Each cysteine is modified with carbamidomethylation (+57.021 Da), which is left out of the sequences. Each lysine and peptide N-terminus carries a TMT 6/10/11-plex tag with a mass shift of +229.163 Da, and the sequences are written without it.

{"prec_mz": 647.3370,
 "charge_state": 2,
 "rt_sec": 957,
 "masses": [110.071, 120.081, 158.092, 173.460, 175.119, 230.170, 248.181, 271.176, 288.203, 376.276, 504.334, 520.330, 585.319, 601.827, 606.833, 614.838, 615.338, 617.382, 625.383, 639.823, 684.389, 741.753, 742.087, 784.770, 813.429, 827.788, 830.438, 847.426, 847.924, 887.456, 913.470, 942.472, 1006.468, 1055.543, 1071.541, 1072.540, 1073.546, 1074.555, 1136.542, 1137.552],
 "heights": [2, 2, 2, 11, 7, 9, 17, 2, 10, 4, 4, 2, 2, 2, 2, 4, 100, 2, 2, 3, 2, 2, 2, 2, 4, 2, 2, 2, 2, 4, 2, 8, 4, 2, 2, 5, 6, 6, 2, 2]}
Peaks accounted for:
  158.092 y1-17
  175.119 y1
  230.170 intact tag
  271.176 y2-17
  288.203 y2
  585.319 b4-64
  615.338 p-64^2
  684.389 b5-64
  813.429 b6-64
  830.438 y7
  913.470 y8-64
  942.472 b7-64
  1006.468 b7
Possible identities:
#1 SM[Oxidation]ANVEELR (prob. 90%)
Elemental formula: C50[13C]4H93N14[15N]O19S
Matched intensity: 61%
Backbone bonds with an ion: 3 of 8
Protein: Cilia- and flagella-associated protein 58 (CFAP58, Q5T655)
Taxon: Homo sapiens
Observed mass: 1292.659 Da

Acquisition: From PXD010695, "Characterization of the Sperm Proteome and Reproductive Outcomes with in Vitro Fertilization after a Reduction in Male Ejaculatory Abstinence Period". Source species: Homo sapiens. Recorded for this sample: material: sperm from semen; clinical group: normal. Peptides were generated by digestion with trypsin. Peptides were fragmented with HCD and the spectra were recorded on Orbitrap Fusion.